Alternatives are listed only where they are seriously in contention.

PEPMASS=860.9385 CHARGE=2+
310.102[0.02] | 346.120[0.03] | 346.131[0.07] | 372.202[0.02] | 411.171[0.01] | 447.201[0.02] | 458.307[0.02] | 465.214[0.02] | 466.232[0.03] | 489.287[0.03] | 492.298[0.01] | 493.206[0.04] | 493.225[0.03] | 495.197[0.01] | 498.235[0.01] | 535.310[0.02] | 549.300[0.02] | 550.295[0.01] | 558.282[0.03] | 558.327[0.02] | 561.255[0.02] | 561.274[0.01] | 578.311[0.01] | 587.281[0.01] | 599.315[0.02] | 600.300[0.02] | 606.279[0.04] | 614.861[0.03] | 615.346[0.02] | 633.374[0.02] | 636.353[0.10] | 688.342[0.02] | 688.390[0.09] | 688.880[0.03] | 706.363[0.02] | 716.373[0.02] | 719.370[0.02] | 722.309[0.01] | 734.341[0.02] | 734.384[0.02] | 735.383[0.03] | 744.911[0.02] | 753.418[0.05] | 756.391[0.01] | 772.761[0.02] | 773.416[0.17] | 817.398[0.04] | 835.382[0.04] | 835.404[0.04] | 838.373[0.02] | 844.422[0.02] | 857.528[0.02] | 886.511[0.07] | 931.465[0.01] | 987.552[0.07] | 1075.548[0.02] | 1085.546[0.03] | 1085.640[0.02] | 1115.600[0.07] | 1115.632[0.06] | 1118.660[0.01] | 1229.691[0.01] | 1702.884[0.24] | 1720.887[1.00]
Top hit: ESEFLQTLHFNSLR (high)
Mods: none; Bonds covered: 8 of 13; Protein match: ATP sulfurylase 1, chloroplastic (APS1, Q9LIK9); Residues: 108-121; Neutral mass: 1719.862 Da
Marked peaks: 1720.887 -> prec, 773.416 -> y_6, 636.353 -> y_5, 688.390 -> y_11^2, 987.552 -> y_8, 1115.600 -> y_9, 886.511 -> y_7, 606.279 -> b_5, 835.382 -> b_7, 493.206 -> b_4, 346.120 -> b_3, 489.287 -> y_4, 1085.546 -> b_9, 614.861 -> y_10^2, 734.341 -> b_6, 549.300 -> y_9-18^2, 931.465 -> b_8-17, 756.391 -> y_6-17

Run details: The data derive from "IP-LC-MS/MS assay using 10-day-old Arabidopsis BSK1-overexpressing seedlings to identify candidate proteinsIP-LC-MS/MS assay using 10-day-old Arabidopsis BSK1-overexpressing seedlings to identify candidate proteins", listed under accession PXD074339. Organism of origin: Arabidopsis thaliana. Conditions of this sample: material: seedlings; time: 10 days; extract: anti-GFP immunoprecipitation. For digestion, trypsin was used. Recorded with CID fragmentation (instrument: timsTOF Pro).